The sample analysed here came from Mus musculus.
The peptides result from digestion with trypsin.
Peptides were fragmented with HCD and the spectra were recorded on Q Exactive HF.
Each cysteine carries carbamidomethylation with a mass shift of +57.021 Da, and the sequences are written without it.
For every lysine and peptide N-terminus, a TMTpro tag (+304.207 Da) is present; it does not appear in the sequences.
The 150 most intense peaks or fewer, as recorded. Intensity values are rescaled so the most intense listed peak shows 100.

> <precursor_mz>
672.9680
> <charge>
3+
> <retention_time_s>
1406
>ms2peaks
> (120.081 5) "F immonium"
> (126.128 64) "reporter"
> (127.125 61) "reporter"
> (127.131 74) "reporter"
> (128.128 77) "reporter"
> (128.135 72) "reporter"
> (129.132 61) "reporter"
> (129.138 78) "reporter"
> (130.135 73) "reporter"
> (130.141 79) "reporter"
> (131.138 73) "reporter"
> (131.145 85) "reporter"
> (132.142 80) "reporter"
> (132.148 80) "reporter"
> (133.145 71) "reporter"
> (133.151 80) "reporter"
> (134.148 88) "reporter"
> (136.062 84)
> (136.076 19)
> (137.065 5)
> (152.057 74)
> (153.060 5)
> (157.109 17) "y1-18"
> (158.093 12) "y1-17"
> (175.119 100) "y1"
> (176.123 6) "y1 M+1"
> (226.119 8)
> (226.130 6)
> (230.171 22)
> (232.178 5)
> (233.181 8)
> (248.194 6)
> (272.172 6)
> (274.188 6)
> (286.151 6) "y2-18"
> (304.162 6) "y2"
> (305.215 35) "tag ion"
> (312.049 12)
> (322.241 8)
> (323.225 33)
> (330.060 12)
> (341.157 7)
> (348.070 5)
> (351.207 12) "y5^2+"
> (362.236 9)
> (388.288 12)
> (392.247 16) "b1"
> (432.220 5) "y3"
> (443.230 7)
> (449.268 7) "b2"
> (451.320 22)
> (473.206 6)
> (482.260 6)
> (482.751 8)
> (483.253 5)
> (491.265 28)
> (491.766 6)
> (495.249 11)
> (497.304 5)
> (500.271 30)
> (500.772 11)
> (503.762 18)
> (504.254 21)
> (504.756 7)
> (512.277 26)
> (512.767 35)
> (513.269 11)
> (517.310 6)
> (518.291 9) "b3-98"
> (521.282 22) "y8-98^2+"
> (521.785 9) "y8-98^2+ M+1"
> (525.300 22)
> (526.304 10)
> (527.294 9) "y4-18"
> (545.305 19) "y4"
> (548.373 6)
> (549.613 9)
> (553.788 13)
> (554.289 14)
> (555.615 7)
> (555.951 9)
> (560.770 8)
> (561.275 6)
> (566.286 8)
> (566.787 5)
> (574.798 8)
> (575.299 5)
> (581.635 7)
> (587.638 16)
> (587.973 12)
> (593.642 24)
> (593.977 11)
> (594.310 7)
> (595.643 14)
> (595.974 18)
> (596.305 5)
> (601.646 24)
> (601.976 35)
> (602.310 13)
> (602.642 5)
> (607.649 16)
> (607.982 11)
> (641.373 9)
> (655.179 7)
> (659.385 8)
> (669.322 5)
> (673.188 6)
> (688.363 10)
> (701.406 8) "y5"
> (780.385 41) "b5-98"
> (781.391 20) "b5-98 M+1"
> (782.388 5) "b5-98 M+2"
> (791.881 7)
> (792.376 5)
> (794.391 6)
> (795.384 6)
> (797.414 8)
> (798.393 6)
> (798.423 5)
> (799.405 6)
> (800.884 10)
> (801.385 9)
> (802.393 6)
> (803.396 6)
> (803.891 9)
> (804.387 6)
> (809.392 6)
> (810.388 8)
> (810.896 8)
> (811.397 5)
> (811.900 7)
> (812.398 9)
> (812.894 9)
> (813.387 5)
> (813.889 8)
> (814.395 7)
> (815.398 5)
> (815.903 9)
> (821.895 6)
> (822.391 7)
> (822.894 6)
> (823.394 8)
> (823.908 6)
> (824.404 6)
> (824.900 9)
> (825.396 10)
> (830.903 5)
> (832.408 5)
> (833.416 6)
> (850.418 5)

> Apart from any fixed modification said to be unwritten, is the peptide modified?
Yes, this peptide has phosphorylation on S3 and phosphorylation on S6.

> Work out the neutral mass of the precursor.
M = (m/z − 1.00728) × 3 = 2015.882 Da.

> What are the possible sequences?
SGS(+79.97)FDS(+79.97)RDRLQER (prob. 99%)

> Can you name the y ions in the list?
y1, y2, y3, y4 and y5.

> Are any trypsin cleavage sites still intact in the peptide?
2 found, after R7 and R9.

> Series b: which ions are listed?
b1 and b2.